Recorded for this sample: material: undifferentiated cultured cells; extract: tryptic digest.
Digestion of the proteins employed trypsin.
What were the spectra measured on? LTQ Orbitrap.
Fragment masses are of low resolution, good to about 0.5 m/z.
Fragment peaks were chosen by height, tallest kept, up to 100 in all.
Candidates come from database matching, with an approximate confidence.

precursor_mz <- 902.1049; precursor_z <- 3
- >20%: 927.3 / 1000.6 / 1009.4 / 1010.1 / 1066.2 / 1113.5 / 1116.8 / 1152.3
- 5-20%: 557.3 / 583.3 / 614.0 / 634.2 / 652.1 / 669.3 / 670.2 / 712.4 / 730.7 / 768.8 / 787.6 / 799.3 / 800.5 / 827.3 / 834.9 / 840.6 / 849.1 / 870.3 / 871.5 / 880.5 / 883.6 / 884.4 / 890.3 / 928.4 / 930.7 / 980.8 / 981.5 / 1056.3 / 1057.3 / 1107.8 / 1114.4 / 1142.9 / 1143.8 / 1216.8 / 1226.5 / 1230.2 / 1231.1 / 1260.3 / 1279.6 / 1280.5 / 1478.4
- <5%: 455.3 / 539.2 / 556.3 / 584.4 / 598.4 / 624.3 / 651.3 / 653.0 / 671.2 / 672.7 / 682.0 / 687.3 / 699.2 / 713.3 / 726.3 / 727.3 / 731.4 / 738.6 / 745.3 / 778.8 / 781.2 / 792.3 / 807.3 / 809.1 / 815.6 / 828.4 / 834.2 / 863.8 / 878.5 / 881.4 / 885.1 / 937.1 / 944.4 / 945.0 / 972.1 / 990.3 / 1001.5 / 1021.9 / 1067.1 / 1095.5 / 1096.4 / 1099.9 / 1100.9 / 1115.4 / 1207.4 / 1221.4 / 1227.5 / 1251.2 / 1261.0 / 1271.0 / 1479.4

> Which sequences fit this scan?
* ANSEATLGTYQGDAVLGEGASESLHVK (firm)

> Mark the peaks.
{"583.3": "y5", "712.4": "y6", "799.3": "y7", "870.3": "y8", "927.3": "y9", "1056.3": "y10", "1113.5": "y11", "1226.5": "y12", "614.0": "y12 2+", "849.1": "y17 2+", "930.7": "y18 2+", "980.8": "y19 2+", "1009.4": "y20 2+", "1066.2": "y21 2+", "1116.8": "y22 2+", "1216.8": "y24 2+", "1260.3": "y25 2+", "687.3": "b7", "1478.4": "b15", "1230.2": "b25 2+", "1279.6": "b26 2+", "1000.6": "y20-H2O 2+", "669.3": "b7-H2O", "670.2": "b7-NH3", "827.3": "b9-H2O", "840.6": "y25 3+ or y17-NH3 2+", "1152.3": "y23 2+ or b24-H2O 2+", "584.4": "y5 isotope", "671.2": "b7-NH3 isotope", "713.3": "y6 isotope", "800.5": "y7 isotope", "928.4": "y9 isotope", "1114.4": "y11 isotope", "1227.5": "y12 isotope", "1479.4": "b15 isotope"}

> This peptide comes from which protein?
Fructose-bisphosphate aldolase 3, cytoplasmic (FBA3, Q5N725), residues 328 to 354.

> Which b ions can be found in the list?
b7, b15, b25 and b26.